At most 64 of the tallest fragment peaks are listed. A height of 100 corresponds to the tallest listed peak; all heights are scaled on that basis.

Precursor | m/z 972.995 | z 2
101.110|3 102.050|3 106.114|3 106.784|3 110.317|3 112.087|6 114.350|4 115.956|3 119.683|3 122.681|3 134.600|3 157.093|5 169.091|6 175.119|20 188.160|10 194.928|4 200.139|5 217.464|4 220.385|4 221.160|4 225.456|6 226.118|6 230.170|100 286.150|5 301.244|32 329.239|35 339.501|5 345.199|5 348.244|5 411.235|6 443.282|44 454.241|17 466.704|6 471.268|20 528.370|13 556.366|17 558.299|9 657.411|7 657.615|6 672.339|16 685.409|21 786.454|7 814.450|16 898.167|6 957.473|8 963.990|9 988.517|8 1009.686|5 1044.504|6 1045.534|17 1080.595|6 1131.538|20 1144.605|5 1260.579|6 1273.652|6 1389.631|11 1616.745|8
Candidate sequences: {"(tmt)-VNLEESSGVENSPAGAR": "high"}
Molecular formula: C77[13C]4H134N23[15N]O31
Calculated mass: 1943.9751 Da
Intensity explained: 80%
Bonds covered: 13 of 16
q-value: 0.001
Species: Homo sapiens
Neutral mass: 1943.975 Da
Stretches of unproven order: P13-A16
Assignments: 112.087 -> immonium R-NH3; 175.119 -> y1; 226.118 -> internal PAG; 230.170 -> whole tag; 286.150 -> y3-NH3; 301.244 -> a1; 329.239 -> b1; 443.282 -> b2; 454.241 -> y5-NH3; 471.268 -> y5; 528.370 -> a3; 556.366 -> b3; 558.299 -> y6; 657.411 -> a4; 672.339 -> y7; 685.409 -> b4; 786.454 -> a5; 814.450 -> b5; 957.473 -> y10; 963.990 -> prec-H2O++; 988.517 -> b7; 1044.504 -> y11; 1045.534 -> b8; 1131.538 -> y12; 1144.605 -> b9; 1260.579 -> y13; 1273.652 -> b10; 1389.631 -> y14; 1616.745 -> y16

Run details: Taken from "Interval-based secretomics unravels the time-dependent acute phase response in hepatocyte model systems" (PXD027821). The sample was obtained from Homo sapiens. Sample details: material: secretome (cell culture supernatant). Digest: trypsin. Instrument of acquisition: Q Exactive.